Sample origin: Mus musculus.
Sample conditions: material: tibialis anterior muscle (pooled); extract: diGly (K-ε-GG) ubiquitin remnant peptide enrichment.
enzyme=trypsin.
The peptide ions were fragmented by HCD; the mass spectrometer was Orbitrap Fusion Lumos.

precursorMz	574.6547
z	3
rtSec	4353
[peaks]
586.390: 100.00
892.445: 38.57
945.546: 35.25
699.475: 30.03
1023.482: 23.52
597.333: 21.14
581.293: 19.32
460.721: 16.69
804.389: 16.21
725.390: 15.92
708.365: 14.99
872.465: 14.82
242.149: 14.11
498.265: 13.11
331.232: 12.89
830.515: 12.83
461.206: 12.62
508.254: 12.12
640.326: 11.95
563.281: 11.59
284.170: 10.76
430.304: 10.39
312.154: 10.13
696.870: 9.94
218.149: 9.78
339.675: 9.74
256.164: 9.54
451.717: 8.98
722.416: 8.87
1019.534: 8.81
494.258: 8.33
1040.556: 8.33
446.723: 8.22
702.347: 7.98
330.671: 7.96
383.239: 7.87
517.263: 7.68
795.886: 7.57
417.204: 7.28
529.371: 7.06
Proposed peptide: TKYTSPVDMLGVVLAK
Confidence in the match: near certain
Mods: none
Chemical formula: C78H132N18O23S
Calculated mass: 1720.9433 Da
Mass error: -0.6 ppm
Share of listed intensity explained: 59%
Bond coverage: 11 of 15
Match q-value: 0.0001
Protein: Nebulin (Neb, A0A571BF58)
Protein positions: 2350-2365
Protein's organism: Mus musculus
Precursor neutral mass: 1720.942 Da
Order taken from the database: T1-T4, A15-K16
Fragment matches:
ion	m/z
y2	218.149
int(GVV)	256.164
int(PVD)	312.154
b6-H2O++	330.671
y3	331.232
b6++	339.675
y4	430.304
b8++	446.723
b4	494.258
y5	529.371
b5-H2O	563.281
b5	581.293
y6	586.390
y7	699.475
y8	830.515
b8	892.445
y9	945.546
b9	1023.482